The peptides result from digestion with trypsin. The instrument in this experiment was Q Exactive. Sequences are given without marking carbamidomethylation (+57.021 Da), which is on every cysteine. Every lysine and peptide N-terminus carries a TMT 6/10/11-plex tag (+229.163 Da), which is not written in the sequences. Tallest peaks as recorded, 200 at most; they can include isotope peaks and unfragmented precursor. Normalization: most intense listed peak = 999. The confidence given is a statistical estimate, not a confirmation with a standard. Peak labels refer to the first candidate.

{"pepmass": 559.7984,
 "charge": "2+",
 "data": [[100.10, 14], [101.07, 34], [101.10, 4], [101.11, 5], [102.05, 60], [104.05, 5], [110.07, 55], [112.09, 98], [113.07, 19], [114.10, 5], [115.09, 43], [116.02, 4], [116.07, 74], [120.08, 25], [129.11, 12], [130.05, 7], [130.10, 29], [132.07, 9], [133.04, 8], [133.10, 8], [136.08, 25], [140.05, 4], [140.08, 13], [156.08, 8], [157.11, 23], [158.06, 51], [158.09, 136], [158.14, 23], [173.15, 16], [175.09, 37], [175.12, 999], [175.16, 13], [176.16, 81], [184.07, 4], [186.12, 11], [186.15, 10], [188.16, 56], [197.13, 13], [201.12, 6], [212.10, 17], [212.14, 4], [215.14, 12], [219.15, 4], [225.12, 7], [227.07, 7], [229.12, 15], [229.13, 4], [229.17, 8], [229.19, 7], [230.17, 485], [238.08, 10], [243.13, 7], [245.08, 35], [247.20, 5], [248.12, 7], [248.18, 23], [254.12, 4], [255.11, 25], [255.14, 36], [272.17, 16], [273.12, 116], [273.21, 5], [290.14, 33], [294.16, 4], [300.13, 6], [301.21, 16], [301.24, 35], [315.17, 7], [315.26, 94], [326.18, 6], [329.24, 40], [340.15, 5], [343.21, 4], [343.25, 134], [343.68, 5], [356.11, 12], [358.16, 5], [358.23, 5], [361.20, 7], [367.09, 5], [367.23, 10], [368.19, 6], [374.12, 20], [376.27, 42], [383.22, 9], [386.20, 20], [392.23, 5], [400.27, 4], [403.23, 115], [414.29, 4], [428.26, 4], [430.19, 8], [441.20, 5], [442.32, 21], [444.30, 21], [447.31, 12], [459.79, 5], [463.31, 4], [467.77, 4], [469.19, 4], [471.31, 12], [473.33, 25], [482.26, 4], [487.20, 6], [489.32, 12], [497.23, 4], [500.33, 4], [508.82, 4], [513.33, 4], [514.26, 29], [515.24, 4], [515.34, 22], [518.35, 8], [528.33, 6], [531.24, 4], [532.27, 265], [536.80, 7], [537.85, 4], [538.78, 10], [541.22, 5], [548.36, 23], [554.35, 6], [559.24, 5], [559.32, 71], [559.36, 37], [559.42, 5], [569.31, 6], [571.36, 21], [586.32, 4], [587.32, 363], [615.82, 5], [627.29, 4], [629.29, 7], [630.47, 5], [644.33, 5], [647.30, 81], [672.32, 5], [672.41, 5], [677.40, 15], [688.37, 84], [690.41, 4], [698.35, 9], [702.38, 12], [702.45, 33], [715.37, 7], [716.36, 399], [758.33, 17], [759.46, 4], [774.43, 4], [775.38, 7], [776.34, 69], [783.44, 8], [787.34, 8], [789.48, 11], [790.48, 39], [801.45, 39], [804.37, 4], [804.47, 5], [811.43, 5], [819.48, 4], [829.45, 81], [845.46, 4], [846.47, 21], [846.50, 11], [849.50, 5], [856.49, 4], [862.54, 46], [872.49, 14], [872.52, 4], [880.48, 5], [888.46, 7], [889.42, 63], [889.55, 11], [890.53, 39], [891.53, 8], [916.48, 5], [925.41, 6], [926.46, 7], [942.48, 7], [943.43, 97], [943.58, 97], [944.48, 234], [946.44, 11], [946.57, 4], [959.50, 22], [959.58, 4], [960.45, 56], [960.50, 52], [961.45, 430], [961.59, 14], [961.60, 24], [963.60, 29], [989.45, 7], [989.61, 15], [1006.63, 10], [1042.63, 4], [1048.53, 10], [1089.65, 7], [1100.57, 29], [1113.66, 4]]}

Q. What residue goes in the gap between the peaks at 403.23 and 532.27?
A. Measured gap 129.04 versus residue mass 129.04: a match to glutamate (E).

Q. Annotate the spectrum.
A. [(175.12, "y1"), (290.14, "y2"), (403.23, "y3"), (532.27, "y4"), (647.30, "y5"), (776.34, "y6"), (343.25, "b1"), (587.32, "b3"), (716.36, "b4"), (829.45, "b5"), (944.48, "b6"), (157.11, "y1-H2O"), (158.09, "y1-NH3"), (273.12, "y2-NH3"), (386.20, "y3-NH3"), (514.26, "y4-H2O"), (515.24, "y4-NH3"), (629.29, "y5-H2O"), (758.33, "y6-H2O"), (569.31, "b3-H2O"), (698.35, "b4-H2O"), (811.43, "b5-H2O"), (926.46, "b6-H2O"), (315.26, "a1"), (444.30, "a2"), (688.37, "a4"), (801.45, "a5"), (916.48, "a6"), (201.12, "internal-ID-CO"), (215.14, "internal-EI-CO"), (225.12, "internal-EI-H2O"), (227.07, "internal-ED-H2O"), (229.12, "internal-ID"), (243.13, "internal-EI"), (245.08, "internal-ED"), (340.15, "internal-DEI-H2O"), (356.11, "internal-EDE-H2O"), (358.16, "internal-DEI"), (374.12, "internal-EDE"), (487.20, "internal-EDEI"), (102.05, "Imm-E"), (112.09, "Imm-R-NH3"), (129.11, "Imm-R"), (230.17, "intact tag")]

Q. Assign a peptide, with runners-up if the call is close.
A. LEDEIDR, confident, 99%

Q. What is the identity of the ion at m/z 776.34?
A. The ion at m/z 776.34 is y6, corresponding to the last 6 residues (EDEIDR), charge 1+.

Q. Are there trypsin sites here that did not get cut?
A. No site was missed.

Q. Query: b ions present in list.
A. b1, b3, b4, b5 and b6.

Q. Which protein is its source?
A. Uncharacterized protein (NEMVEDRAFT_v1g50978, A7S9K2), residues 228 to 234.